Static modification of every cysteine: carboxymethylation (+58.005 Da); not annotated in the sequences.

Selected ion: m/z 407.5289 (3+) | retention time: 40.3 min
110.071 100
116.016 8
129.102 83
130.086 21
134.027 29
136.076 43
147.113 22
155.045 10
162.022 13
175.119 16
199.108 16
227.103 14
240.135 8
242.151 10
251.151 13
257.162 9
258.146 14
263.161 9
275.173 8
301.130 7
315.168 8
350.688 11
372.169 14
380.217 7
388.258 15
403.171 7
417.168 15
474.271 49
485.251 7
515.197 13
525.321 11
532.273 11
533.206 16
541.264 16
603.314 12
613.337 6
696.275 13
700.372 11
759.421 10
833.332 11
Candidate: [Formyl]-CGSKAYHLQK
Conf.: moderate, 80%
Runners-up: CGS[Formyl]KAYHLQK - very low, 10%
From protein: Large ribosomal subunit protein eL37 (RPL37, P61927)
Location: 22-31
Neutral mass: 1219.565 Da
Assigned peaks under the best match: 110.071 = imm. H; 129.102 = y1-H2O; 130.086 = y1-NH3; 136.076 = imm. Y; 147.113 = y1; 162.022 = a1; 242.151 = int(LQ); 251.151 = int(HL); 257.162 = y2-H2O; 258.146 = y2-NH3; 263.161 = y4^2; 275.173 = y2; 301.130 = int(YH); 372.169 = int(AYH); 380.217 = y6^2; 388.258 = y3; 417.168 = b7^2; 485.251 = int(AYHL); 515.197 = b5-H2O; 525.321 = y4; 533.206 = b5; 696.275 = b6; 759.421 = y6; 833.332 = b7

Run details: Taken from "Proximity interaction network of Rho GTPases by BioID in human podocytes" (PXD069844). Origin (species): Homo sapiens. Sample conditions: material: immortalized podocytes, streptavidin pulldown; treatment: BioID bait Rac1; genotype: wild type. The sample was digested using trypsin. Recorded on Orbitrap Fusion.